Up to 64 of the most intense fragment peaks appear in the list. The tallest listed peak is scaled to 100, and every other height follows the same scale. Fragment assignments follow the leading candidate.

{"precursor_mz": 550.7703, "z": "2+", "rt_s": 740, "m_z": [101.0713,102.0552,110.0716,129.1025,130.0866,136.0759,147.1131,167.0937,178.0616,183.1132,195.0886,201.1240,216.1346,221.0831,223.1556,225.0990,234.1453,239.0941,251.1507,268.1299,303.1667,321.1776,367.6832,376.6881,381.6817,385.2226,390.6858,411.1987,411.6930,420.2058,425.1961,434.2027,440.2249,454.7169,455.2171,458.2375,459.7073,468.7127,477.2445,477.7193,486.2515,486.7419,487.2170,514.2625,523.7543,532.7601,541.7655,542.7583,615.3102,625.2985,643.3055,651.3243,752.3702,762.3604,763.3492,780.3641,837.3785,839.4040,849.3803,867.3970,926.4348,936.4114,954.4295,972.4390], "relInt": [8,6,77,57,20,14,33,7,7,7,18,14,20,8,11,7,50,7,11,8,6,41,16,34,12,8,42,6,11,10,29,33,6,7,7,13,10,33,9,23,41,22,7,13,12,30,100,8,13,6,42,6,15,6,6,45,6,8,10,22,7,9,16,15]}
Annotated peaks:
147.1131 → y1+
234.1453 → y2+
321.1776 → y3+
458.2375 → y4+
486.2515 → y8++
385.2226 → b3+
514.2625 → b4+
643.3055 → b5+
780.3641 → b6+
390.6858 → b6++
867.3970 → b7+
434.2027 → b7++
954.4295 → b8+
477.7193 → b8++
129.1025 → y1-H2O+
130.0866 → y1-NH3+
216.1346 → y2-H2O+
303.1667 → y3-H2O+
440.2249 → y4-H2O+
477.2445 → y8-H2O++
625.2985 → b5-H2O+
762.3604 → b6-H2O+
381.6817 → b6-H2O++
849.3803 → b7-H2O+
425.1961 → b7-H2O++
936.4114 → b8-H2O+
468.7127 → b8-H2O++
102.0552 → a1+
201.1240 → a2+
615.3102 → a5+
752.3702 → a6+
839.4040 → a7+
926.4348 → a8+
541.7655 → p-H2O++
225.0990 → int. HS
110.0716 → immonium H
Suggested sequence: EVREEHSSK [confident]
Modified residues: none
Elemental formula: C44H73N15O18
Calculated monoisotopic mass: 1099.5258 Da
Share of listed intensity explained: 74%
Bonds covered: 7 of 8
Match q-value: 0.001
Termini: one end was not made by the enzyme
Order not fixed by the main ion series: V2-R3

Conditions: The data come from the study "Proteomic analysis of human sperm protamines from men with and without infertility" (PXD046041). Material from Homo sapiens was analysed. Conditions of this sample: material: sperm; extract: acid-extracted protamines, gel bands of protamine 1 and 2. The digesting enzyme was trypsin. Instrument used: Orbitrap Fusion Lumos.